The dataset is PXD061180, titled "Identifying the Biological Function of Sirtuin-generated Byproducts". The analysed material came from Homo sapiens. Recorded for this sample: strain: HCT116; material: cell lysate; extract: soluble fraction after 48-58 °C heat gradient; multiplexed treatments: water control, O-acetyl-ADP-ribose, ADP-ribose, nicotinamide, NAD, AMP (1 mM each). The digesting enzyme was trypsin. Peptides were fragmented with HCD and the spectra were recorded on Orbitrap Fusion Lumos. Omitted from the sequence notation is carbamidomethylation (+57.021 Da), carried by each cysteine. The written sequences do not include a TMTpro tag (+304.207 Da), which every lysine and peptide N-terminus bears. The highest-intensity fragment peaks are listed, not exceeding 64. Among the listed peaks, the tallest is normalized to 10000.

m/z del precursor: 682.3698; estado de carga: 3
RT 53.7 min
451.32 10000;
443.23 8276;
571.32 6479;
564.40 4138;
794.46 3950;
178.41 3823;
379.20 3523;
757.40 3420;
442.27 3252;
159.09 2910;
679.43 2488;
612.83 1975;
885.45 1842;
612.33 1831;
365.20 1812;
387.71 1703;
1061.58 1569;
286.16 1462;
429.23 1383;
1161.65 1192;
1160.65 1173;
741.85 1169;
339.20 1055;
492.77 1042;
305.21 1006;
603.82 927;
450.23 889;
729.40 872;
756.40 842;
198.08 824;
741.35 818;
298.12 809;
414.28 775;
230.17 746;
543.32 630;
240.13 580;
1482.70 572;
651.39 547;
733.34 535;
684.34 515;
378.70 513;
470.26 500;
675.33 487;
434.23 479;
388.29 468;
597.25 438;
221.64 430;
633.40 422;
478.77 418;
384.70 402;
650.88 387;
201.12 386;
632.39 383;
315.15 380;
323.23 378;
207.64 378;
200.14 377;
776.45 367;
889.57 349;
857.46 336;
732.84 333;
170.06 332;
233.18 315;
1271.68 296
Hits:
  HEWQVN(-nh3)GLDDIK, probability 70%
Peak labels: [(159.09, "imm W"), (221.64, "b1++"), (286.16, "b2++"), (305.21, "tag ion"), (315.15, "int WQ"), (379.20, "b3++"), (414.28, "a1+"), (434.23, "b4-H2O++"), (442.27, "b1+"), (443.23, "b4++"), (451.32, "y1+"), (492.77, "b5++"), (543.32, "a2+"), (564.40, "y2+"), (571.32, "b2+"), (675.33, "b9-NH3++"), (679.43, "y3+"), (729.40, "a3+"), (732.84, "b10-NH3++"), (733.34, "b10-NH3++ M+1"), (741.35, "b10++"), (741.85, "b10++ M+1"), (757.40, "b3+"), (776.45, "y4-H2O+"), (794.46, "y4+"), (857.46, "a4+"), (885.45, "b4+"), (1061.58, "y7+"), (1160.65, "y8+"), (1161.65, "y8+ M+1"), (1271.68, "y9-NH3+")]